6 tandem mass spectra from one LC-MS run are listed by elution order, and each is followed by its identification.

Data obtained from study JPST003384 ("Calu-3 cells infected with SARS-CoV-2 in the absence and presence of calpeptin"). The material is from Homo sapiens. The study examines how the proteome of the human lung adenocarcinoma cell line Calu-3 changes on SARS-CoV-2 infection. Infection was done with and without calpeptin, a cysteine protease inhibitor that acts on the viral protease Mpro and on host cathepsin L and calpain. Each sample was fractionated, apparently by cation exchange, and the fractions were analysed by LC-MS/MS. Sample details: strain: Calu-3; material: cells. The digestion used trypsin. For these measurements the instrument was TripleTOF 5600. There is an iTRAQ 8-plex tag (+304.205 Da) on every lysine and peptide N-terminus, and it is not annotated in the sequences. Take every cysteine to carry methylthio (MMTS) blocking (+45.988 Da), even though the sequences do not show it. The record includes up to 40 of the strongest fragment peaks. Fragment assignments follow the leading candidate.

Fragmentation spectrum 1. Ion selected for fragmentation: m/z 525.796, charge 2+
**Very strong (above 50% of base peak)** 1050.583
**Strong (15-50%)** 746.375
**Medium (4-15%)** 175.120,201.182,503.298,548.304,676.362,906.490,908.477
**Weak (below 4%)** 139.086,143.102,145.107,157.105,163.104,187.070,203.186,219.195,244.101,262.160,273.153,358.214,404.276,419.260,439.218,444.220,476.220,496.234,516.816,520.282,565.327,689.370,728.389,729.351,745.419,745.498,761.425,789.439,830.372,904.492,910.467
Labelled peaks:
| m/z | ion |
|---|---|
| 175.120 | y1 +R |
| 503.298 | y4 +QIS |
| 689.370 | y6 +GE |
| 419.260 | b2 +GG |
| 548.304 | b3 +E |
| 676.362 | b4 +Q |
| 789.439 | b5 +I |
| 358.214 | y3-NH3 |
Peptide candidates:
1) GGEQISR (90%)
Order not fixed by the main ion series: none

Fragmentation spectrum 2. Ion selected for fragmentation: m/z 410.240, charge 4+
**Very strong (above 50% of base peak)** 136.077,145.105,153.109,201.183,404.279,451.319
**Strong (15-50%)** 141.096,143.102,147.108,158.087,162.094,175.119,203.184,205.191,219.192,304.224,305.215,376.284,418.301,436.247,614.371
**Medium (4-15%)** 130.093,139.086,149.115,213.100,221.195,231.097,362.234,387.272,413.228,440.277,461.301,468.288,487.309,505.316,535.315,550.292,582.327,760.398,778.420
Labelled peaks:
| m/z | ion |
|---|---|
| 451.319 | y1 +K |
| 614.371 | y2 +Y |
| 404.279 | b1 +V |
| 778.420 | b5 |
| 487.309 | b2-H2O |
| 376.284 | a1 |
| 136.077 | immonium Y |
| 305.215 | intact tag |
Peptide candidates:
1) VTEGSFVYK (95%)
Order not fixed by the main ion series: T2-S5, F6-V7

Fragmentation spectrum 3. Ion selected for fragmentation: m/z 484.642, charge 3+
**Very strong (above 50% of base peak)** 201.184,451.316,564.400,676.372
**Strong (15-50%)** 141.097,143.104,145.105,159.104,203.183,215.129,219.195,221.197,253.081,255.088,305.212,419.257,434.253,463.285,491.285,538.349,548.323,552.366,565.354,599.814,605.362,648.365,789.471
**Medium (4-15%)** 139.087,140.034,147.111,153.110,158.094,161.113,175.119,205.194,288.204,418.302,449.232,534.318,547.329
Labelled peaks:
| m/z | ion |
|---|---|
| 451.316 | y1 +K |
| 564.400 | y2 +L |
| 491.285 | b1 +W |
| 548.323 | b2 +G |
| 676.372 | b3 +Q |
| 789.471 | b4 +I |
| 648.365 | a3 |
| 305.212 | intact tag |
Peptide candidates:
1) WGQIVLK (98%)
Order not fixed by the main ion series: none

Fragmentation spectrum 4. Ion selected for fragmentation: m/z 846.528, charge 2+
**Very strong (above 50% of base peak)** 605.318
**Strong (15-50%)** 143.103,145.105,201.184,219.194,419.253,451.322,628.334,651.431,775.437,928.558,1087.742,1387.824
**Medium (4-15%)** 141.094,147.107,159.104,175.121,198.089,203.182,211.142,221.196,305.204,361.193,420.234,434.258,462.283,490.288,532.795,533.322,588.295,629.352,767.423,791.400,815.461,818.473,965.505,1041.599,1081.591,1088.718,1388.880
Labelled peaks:
| m/z | ion |
|---|---|
| 451.322 | y1 +K |
| 651.431 | y3 +SL |
| 1087.742 | y7 |
| 419.253 | b1 +N |
| 490.288 | b2 +A |
| 605.318 | b3 +D |
| 815.461 | b5 +PI |
| 928.558 | b6 +L |
| 588.295 | b3-NH3 |
Peptide candidates:
1) NADPILISLK (99%)
Order not fixed by the main ion series: P4-I5, S8-L9

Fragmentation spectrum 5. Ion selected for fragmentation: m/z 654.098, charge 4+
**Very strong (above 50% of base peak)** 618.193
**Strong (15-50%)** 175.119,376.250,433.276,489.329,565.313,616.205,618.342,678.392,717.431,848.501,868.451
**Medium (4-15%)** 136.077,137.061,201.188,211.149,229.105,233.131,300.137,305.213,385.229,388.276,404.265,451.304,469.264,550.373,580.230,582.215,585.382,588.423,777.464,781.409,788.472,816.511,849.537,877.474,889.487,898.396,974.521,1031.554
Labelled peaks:
| m/z | ion |
|---|---|
| 175.119 | y1 +R |
| 565.313 | y5 |
| 678.392 | y6 +I |
| 777.464 | y7 +V |
| 848.501 | y8 +A |
| 433.276 | b1 +Q |
| 618.342 | b3 +GQ |
| 781.409 | b4 +Y |
| 868.451 | b5 +S |
| 300.137 | internal PMA |
| 136.077 | immonium Y |
| 305.213 | intact tag |
Peptide candidates:
1) QGQYSPMAIEEQVAVIYAGVR (90%)
Order not fixed by the main ion series: G2-Q3, P6-V13, Y17-V20

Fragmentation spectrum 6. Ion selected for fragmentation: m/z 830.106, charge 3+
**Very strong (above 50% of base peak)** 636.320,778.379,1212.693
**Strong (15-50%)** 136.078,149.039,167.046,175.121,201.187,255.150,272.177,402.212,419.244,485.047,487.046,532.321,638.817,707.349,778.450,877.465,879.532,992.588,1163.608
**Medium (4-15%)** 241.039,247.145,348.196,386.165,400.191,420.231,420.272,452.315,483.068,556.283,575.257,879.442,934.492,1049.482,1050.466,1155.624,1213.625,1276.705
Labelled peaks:
| m/z | ion |
|---|---|
| 175.121 | y1 +R |
| 272.177 | y2 +P |
| 419.244 | y3 +F |
| 532.321 | y4 +L |
| 778.450 | y6 +FV |
| 879.532 | y7 +T |
| 992.588 | y8 +I |
| 1212.693 | y10 +GY |
| 636.320 | b3 +DTD |
| 707.349 | b4 +A |
| 778.379 | b5 +A |
| 877.465 | b6 +V |
| 934.492 | b7 +G |
| 255.150 | y2-NH3 |
| 402.212 | y3-NH3 |
| 247.145 | internal FV |
| 348.196 | internal TFV |
| 136.078 | immonium Y |
Peptide candidates:
1) DTDAAVGDNIGYITFVLFPR (99%)
Order not fixed by the main ion series: D1-D3, D8-I10, G11-Y12, F15-V16